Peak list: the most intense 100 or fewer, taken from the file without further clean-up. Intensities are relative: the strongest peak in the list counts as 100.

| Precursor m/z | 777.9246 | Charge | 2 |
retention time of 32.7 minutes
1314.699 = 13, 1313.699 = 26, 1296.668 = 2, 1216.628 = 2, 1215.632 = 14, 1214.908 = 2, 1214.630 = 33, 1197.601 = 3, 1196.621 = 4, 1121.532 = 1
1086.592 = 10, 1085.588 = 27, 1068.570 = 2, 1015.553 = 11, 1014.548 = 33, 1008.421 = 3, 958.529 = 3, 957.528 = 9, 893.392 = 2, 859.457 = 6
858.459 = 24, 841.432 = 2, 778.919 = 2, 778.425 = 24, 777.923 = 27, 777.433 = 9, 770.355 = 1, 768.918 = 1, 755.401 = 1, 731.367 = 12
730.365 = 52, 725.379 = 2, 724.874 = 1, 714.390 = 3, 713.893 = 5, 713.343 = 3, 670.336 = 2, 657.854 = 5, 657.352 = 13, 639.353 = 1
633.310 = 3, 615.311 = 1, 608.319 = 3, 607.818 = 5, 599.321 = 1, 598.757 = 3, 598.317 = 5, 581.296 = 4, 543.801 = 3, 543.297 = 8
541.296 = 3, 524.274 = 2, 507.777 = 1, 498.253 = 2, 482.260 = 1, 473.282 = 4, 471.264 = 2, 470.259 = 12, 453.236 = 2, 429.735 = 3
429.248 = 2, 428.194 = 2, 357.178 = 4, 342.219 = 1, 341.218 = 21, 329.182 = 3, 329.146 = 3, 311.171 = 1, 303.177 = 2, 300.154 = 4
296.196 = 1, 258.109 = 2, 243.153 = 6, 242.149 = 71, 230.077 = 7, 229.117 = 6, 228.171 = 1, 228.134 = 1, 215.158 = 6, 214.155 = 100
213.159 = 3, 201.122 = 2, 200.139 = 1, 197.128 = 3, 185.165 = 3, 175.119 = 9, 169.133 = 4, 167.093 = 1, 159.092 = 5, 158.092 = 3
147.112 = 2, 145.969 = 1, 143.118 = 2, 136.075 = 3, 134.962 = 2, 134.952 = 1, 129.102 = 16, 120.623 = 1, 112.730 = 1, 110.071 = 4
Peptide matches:
1. [Carbamidomethyl]-ALVEAGVKPC[Carbamidomethyl]GLGAR: very likely
PTMs: carbamidomethylation on the N-terminus and carbamidomethylation on C10 | Molecular formula: C66H115N21O20S | Calculated mass: 1553.8348 Da | Precursor mass error: -0.1 ppm | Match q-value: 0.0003 | Neutral mass: 1553.835 Da | Order taken from the database: G11-L12, G13-A14
Explained peaks:
* 175.119 = y1+
* 303.177 = y3+
* 473.282 = y5+
* 633.310 = y6+
* 730.365 = y7+
* 858.459 = y8+
* 429.735 = y8++
* 957.528 = y9+
* 1014.548 = y10+
* 507.777 = y10++
* 1085.588 = y11+
* 543.297 = y11++
* 1214.630 = y12+
* 607.818 = y12++
* 1313.699 = y13+
* 657.352 = y13++
* 713.893 = y14++
* 242.149 = b2+
* 341.218 = b3+
* 470.259 = b4+
* 541.296 = b5+
* 598.317 = b6+
* 158.092 = y1-NH3+
* 713.343 = y7-NH3+
* 841.432 = y8-NH3+
* 1068.570 = y11-NH3+
* 1196.621 = y12-H2O+
* 1197.601 = y12-NH3+
* 1296.668 = y13-NH3+
* 214.155 = a2+
* 768.918 = parent-H2O++
* 777.923 = parent++
* 185.165 = int(LV-CO)
* 201.122 = int(VE-CO)
* 213.159 = int(LV)
* 228.134 = int(AGV)
* 228.171 = int(VK)
* 229.117 = int(VE)
* 258.109 = int(EAG)
* 300.154 = int(VEA)
* 357.178 = int(VEAG)
* 428.194 = int(PC[Carbamidomethyl]GL)
* 215.158 = a2+ M+1
* 243.153 = b2+ M+1
* 342.219 = b3+ M+1
* 471.264 = b4+ M+1
* 543.801 = y11++ M+1
* 599.321 = b6+ M+1
* 608.319 = y12++ M+1
* 657.854 = y13++ M+1
* 714.390 = y14++ M+1
* 731.367 = y7+ M+1
* 778.425 = parent++ M+1
* 859.457 = y8+ M+1
* 958.529 = y9+ M+1
* 1015.553 = y10+ M+1
* 1086.592 = y11+ M+1
* 1215.632 = y12+ M+1
* 1216.628 = y12+ M+2
* 1314.699 = y13+ M+1

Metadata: Species of origin: Escherichia coli. Peptides were produced with trypsin as the protease. Acquired on Q Exactive with HCD.